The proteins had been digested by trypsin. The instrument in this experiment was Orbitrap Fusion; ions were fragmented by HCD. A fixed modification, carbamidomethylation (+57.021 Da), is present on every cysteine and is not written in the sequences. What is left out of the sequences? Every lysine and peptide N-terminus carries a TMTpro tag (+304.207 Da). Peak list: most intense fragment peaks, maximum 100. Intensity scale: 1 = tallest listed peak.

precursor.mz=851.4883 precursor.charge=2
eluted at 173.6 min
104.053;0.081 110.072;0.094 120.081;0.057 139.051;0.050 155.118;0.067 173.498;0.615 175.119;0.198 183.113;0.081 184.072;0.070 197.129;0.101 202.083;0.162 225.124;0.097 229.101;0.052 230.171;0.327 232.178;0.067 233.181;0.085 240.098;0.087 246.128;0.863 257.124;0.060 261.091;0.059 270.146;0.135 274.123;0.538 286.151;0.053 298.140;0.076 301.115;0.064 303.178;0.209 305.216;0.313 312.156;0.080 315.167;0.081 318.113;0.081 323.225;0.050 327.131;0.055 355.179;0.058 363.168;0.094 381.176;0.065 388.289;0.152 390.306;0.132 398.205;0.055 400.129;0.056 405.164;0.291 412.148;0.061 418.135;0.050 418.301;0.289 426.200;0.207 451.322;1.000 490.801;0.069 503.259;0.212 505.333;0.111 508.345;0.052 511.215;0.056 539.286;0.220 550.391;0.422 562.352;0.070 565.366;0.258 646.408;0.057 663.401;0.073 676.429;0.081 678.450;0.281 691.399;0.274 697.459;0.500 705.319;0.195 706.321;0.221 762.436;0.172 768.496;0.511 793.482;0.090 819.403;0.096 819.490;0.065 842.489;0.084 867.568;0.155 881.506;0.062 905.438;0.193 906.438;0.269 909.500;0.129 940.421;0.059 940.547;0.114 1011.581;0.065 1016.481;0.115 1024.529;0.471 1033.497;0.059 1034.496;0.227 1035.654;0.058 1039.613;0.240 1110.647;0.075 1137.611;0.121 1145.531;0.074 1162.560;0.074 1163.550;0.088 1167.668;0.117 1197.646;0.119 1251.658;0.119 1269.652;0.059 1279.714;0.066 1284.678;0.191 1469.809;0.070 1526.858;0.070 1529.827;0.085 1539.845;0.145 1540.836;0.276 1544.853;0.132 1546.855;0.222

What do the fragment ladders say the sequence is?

Since the precursor at m/z 851.4883 has charge 2+, its neutral mass is 1700.962 Da.

Beginning at water plus a proton (19.018), read the y ions from the C-terminus:
y1 451.322: +432.304 = K(+304.21)
y2 565.366: +114.044 = N
y3 678.450: +113.084 = L/I
y4 793.482: +115.032 = D
y5 940.547: +147.065 = F
y6 1011.581: +71.034 = A
y? 1197.646: +186.065 = tentatively W, or A + D, or E + G, order unknown
y? 1284.678: +87.032 = S
Remaining mass between the last y ion and MH+: 417.29 = L/I with the terminal +304.21

b ladder (N-terminus first), start = proton (1.007):
b1 418.301: +417.294 = L/I with the terminal +304.21
b2 505.333: +87.032 = S
b3 562.352: +57.019 = G
b4 691.399: +129.047 = E
b5 762.436: +71.037 = A
b6 909.500: +147.064 = F
b7 1024.529: +115.029 = D
b8 1137.611: +113.082 = L/I
b9 1251.658: +114.047 = N
MH+ minus water minus the last b ion: 432.30 = K(+304.21)

The spectrum is assigned to LSGEAFDINK, calculated mass 1700.959 Da. Telling L from I takes more than these masses.

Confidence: firm, 99%
Fragment annotation: 451.322 -> y1, 565.366 -> y2, 678.450 -> y3, 793.482 -> y4, 940.547 -> y5, 1011.581 -> y6, 1197.646 -> y8, 1284.678 -> y9, 418.301 -> b1, 505.333 -> b2, 562.352 -> b3, 691.399 -> b4, 762.436 -> b5, 909.500 -> b6, 1024.529 -> b7, 1137.611 -> b8, 1251.658 -> b9, 390.306 -> a1, 663.401 -> a4, 881.506 -> a6, 842.489 -> precursor-H2O++, 120.081 -> imm(F), 305.216 -> cleaved tag